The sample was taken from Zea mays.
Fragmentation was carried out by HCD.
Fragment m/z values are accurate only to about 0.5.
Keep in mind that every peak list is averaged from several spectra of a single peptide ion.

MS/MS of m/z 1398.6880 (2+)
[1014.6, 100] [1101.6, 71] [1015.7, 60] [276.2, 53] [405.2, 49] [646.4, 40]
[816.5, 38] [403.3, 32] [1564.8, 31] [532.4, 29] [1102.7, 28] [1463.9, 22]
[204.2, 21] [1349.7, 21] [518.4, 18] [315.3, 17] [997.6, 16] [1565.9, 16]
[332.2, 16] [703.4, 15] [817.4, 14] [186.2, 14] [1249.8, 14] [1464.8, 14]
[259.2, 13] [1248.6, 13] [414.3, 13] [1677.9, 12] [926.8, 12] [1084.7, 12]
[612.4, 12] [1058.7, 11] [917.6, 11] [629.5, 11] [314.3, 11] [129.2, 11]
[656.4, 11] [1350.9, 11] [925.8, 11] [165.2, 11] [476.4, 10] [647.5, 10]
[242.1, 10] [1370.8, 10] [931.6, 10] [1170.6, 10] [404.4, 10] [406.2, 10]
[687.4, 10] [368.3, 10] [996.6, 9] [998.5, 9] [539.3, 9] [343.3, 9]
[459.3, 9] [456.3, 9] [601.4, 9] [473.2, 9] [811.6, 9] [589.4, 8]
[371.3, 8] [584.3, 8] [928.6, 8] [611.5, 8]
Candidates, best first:
* FQEIAGGLDSTLTNTFSPTGLNEAQGK (0.99)
Chemical formula: C121H190N32O44 | Calculated monoisotopic mass: 2795.3614 Da | Intensity explained: 74%
Matched peaks: 1014.6 = y10, 1101.6 = y11, 1015.7 = y10 isotope, 276.2 = b2, 405.2 = b3, 646.4 = y6 or b6, 816.5 = y8 or b8, 403.3 = y4, 1564.8 = y15, 532.4 = y5, 1102.7 = y11 isotope, 1463.9 = y14, 204.2 = y2, 1349.7 = y13, 518.4 = b4, 997.6 = y10-NH3, 1565.9 = y15 isotope, 332.2 = y3, 703.4 = b7, 186.2 = y2-H2O, 1464.8 = y14 isotope, 259.2 = b2-NH3, 1248.6 = y12, 1677.9 = y16, 1084.7 = y11-NH3, 917.6 = y9, 629.5 = b6-NH3 or y6-NH3, 129.2 = y1-H2O, 1350.9 = y13 isotope, 931.6 = b9, 404.4 = y4 isotope, 406.2 = b3 isotope, 996.6 = y10-H2O, 998.5 = y10-NH3 isotope, 589.4 = b5